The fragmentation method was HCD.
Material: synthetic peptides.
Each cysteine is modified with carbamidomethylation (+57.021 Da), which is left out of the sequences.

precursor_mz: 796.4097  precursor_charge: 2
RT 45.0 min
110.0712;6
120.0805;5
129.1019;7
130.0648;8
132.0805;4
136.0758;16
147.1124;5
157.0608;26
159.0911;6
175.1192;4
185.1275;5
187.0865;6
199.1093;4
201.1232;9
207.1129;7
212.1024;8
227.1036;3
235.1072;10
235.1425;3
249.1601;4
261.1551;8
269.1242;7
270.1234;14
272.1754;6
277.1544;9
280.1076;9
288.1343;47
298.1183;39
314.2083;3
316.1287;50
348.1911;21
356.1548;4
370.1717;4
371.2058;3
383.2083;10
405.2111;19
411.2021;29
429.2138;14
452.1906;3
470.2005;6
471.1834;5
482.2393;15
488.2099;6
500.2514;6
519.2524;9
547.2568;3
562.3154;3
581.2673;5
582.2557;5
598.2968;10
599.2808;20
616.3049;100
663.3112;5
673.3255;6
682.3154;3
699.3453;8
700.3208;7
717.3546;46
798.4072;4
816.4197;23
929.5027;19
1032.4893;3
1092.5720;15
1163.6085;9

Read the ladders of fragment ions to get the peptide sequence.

The neutral mass is 1590.805 Da for the 2+ precursor at m/z 796.4097.

Series: y; read from: C-terminus; start: water plus a proton (19.018):
y1 147.1124: +128.0946 = K
y2 261.1551: +114.0427 = N
y3 348.1911: +87.0360 = S
y4 405.2111: +57.0200 = G
y5 519.2524: +114.0413 = N
y6 616.3049: +97.0525 = P
y7 717.3546: +101.0497 = T
y8 816.4197: +99.0651 = V
y9 929.5027: +113.0830 = L/I
y10 1092.5720: +163.0693 = Y
y11 1163.6085: +71.0365 = A
Gap from the last y ion to MH+: 428.20 = a gap, left open

The b series goes from the N-terminus, and its starting value is a proton (1.007):
b2 316.1287: +315.1214 = maybe E + W; order not shown
b3 429.2138: +113.0851 = L/I
b4 500.2514: +71.0376 = A
b5 663.3112: +163.0598 = Y

Putting the steps together: [315.1214]LAYLVTPNGSNK. This is not a full sequence. Any L could be I.

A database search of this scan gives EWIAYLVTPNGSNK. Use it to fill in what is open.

EW weighs 315.122, for the gap of 315.1214.
Whole peptide: calculated 1590.804 Da, measured 1590.805.

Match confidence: 99%
Peak annotations: y(1)-H2O = 129.1019, immonium Y = 136.0758, y(1) = 147.1124, immonium W = 159.0911, IA internal = 185.1275, TP internal = 199.1093, VT internal = 201.1232, AY-CO internal = 207.1129, PN internal = 212.1024, AY internal = 235.1072, YL-CO internal = 249.1601, y(2) = 261.1551, PNG internal = 269.1242, YL internal = 277.1544, a(2) = 288.1343, b(2)-H2O = 298.1183, LVT internal = 314.2083, b(2) = 316.1287, y(3) = 348.1911, PNGS internal = 356.1548, TPNG internal = 370.1717, WIA internal = 371.2058, y(4) = 405.2111, b(3)-H2O = 411.2021, b(3) = 429.2138, PNGSN internal = 470.2005, b(4)-H2O = 482.2393, b(4) = 500.2514, y(5) = 519.2524, y(6)-H2O = 598.2968, y(6)-NH3 = 599.2808, y(6) = 616.3049, b(5) = 663.3112, y(7)-H2O = 699.3453, y(7)-NH3 = 700.3208, y(7) = 717.3546, y(8)-H2O = 798.4072, y(8) = 816.4197, y(9) = 929.5027, y(10) = 1092.5720, y(11) = 1163.6085